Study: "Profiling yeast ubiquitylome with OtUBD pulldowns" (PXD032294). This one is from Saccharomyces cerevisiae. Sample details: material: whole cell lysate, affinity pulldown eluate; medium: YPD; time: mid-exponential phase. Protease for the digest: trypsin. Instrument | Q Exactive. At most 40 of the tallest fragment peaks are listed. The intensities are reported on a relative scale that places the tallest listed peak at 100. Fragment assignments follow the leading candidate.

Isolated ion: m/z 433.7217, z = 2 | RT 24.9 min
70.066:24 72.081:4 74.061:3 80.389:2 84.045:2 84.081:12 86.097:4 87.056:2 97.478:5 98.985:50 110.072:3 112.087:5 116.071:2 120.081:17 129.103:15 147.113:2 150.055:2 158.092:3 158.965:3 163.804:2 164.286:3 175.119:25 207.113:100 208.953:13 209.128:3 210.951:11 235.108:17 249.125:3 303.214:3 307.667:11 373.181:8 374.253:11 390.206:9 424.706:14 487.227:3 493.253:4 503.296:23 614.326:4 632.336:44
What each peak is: E-H2O immonium = 84.05; K-NH3 immonium = 84.08; R-NH3 immonium = 112.09; F immonium = 120.08; y1-NH3 = 158.09; y1 = 175.12; a2 = 207.11; b2 = 235.11; y2 = 303.21; y5-H2O++ = 307.67; y3 = 374.25; y6++ = 390.21; y4 = 503.30; y5-H2O = 614.33; y5 = 632.34
Top candidate: SFEEAKR - near certain, 99%
Modifications: none
Elemental formula: C37H59N11O13
Precursor error: -0.6 ppm
Intensity explained: 60%
Bond coverage: 6 of 6
Source protein: Phosphoserine aminotransferase (SER1, P33330)
Position in protein: 117-123